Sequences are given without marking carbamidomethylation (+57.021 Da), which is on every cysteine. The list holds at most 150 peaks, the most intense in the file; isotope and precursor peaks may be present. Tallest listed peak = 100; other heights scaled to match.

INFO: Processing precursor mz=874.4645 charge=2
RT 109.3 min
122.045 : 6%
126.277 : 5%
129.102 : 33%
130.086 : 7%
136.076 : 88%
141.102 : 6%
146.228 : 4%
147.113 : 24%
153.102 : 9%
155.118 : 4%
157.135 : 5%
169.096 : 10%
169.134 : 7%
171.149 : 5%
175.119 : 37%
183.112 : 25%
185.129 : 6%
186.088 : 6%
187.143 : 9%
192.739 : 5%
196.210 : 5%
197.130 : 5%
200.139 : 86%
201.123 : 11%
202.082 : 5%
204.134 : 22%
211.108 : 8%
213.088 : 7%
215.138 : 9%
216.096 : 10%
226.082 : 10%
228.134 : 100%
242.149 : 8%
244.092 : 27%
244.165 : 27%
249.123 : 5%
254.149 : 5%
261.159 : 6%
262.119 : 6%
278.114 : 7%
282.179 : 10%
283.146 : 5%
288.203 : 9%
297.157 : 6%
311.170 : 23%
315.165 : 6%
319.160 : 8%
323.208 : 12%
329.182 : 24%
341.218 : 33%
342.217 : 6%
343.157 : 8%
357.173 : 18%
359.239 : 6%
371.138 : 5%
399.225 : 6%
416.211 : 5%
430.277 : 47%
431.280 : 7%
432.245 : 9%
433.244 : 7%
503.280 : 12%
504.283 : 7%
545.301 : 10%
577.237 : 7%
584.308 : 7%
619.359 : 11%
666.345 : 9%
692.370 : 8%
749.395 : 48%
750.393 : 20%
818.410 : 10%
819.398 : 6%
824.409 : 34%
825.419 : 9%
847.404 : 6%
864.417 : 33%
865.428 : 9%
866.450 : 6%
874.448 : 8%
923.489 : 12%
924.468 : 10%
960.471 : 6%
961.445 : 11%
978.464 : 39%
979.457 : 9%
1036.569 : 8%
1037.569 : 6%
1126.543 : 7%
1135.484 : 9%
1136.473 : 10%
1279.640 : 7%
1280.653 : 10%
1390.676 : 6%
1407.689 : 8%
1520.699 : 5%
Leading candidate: NLIQDGAIVSAYALDGK (0.99)
PTMs: none; Molecular formula: C77H126N20O26; Theoretical neutral mass: 1746.9152 Da; Observed mass: 1746.914 Da
Explained peaks:
ion	m/z
y1-H2O	129.102
y1-NH3	130.086
Imm-Y	136.076
y1	147.113
int AI-CO	157.135
int AI	185.129
a2	200.139
y2	204.134
b2-NH3	211.108
int QD-CO	216.096
b2	228.134
int IQ	242.149
int QD	244.092
y3	319.160
b3-H2O	323.208
b3	341.218
b3 M+1	342.217
int IQD	357.173
y4	432.245
y5	503.280
y5 M+1	504.283
y11-H2O^2	545.301
b5	584.308
y6	666.345
y8	824.409
y8 M+1	825.419
y9	923.489
y10	1036.569
y10 M+1	1037.569
y13	1279.640
y13 M+1	1280.653
y14-NH3	1390.676
y14	1407.689

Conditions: Sample details: organism: human gut metagenome; material: feces. Digestion protease: trypsin. Data acquired on Q Exactive HF.